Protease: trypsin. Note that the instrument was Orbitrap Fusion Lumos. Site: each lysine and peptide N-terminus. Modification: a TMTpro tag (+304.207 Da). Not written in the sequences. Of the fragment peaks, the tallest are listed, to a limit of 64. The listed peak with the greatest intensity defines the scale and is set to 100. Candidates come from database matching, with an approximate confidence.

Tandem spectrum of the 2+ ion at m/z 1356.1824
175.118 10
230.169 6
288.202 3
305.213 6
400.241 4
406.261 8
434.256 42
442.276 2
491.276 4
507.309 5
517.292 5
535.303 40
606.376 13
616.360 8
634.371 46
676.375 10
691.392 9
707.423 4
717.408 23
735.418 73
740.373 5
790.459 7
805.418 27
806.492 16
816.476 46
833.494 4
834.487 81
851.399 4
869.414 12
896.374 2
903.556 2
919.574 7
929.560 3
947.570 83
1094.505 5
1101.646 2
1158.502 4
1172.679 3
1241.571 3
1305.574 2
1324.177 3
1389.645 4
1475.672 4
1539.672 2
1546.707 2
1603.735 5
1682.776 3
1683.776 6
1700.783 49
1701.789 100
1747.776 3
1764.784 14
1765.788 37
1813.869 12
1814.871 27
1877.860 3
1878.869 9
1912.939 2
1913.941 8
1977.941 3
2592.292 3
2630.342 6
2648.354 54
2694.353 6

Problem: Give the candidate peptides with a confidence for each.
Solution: ETVTVLPGASFFSSDESFAM[Oxidation]IR - confident

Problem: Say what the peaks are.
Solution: {"175.12": "y1", "288.20": "y2", "305.21": "whole tag", "406.26": "a1", "434.26": "b1", "442.28": "y4-CH4SO", "507.31": "a2", "517.29": "b2-H2O", "535.30": "b2", "606.38": "a3", "616.36": "b3-H2O", "634.37": "b3", "676.38": "y6-CH4SO", "707.42": "a4", "717.41": "b4-H2O", "735.42": "b4", "740.37": "y6", "805.42": "y7-CH4SO", "806.49": "a5", "816.48": "b5-H2O", "834.49": "b5", "851.40": "y7-H2O", "869.41": "y7", "919.57": "a6", "929.56": "b6-H2O", "947.57": "b6", "1094.51": "y10-CH4SO", "1101.65": "b8", "1158.50": "y10", "1172.68": "b9", "1241.57": "y11-CH4SO", "1305.57": "y11", "1324.18": "prec-CH4SO^2", "1475.67": "y13-CH4SO", "1539.67": "y13", "1546.71": "y14-CH4SO", "1603.74": "y15-CH4SO", "1700.78": "y16-CH4SO", "1764.78": "y16", "1813.87": "y17-CH4SO", "1877.86": "y17", "1912.94": "y18-CH4SO"}

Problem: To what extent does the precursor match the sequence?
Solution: Using the theoretical m/z of 1356.1815, one obtains an error of +0.7 ppm.

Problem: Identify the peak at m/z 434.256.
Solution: The identity of the m/z 434.256 peak is b1: the first residue (E), charge 1+.

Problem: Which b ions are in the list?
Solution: b1, b2, b3, b4, b5, b6, b8 and b9.

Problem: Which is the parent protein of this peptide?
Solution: Succinyl-CoA:3-ketoacid coenzyme A transferase 1, mitochondrial (Oxct1, Q9D0K2), residues 369 to 390.